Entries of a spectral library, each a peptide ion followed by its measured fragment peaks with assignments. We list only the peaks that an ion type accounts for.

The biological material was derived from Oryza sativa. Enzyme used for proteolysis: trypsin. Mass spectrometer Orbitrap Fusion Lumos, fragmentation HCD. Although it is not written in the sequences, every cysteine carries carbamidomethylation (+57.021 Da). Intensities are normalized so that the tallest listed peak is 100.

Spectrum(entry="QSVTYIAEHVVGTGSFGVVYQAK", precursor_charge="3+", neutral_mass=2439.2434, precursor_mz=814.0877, moz=[110.071, 120.080, 129.102, 136.075, 147.112, 188.102, 198.086, 199.069, 216.098, 218.149, 265.117, 292.130, 297.155, 315.166, 328.197, 329.183, 338.145, 366.178, 399.188, 437.215, 506.246, 509.271, 556.281, 608.340, 764.427, 874.434, 911.501, 1055.558, 1213.626, 1312.693], rel=[71.3, 27.7, 20.5, 71.6, 20.1, 20.7, 29.4, 19.5, 35.8, 29.5, 19.4, 37.1, 24.8, 21.4, 24.1, 21.5, 39.7, 34.9, 61.5, 28.0, 75.2, 100.0, 25.7, 67.8, 87.4, 78.7, 38.4, 39.0, 80.3, 71.4], label=["imm(H)", "imm(F)", "y1-H2O", "imm(Y)", "y1", "a2", "b2-H2O", "b2-NH3", "b2", "y2", "TY internal", "YQ internal", "b3-H2O", "b3", "y3-H2O", "y3-NH3", "AEH internal", "EHV internal", "b4-NH3", "AEHV internal", "b9-H2O(2+)", "y4", "b10-NH3(2+)", "y5", "y7", "b8-H2O", "y8", "y10", "y12", "y13"])
How sure: 99%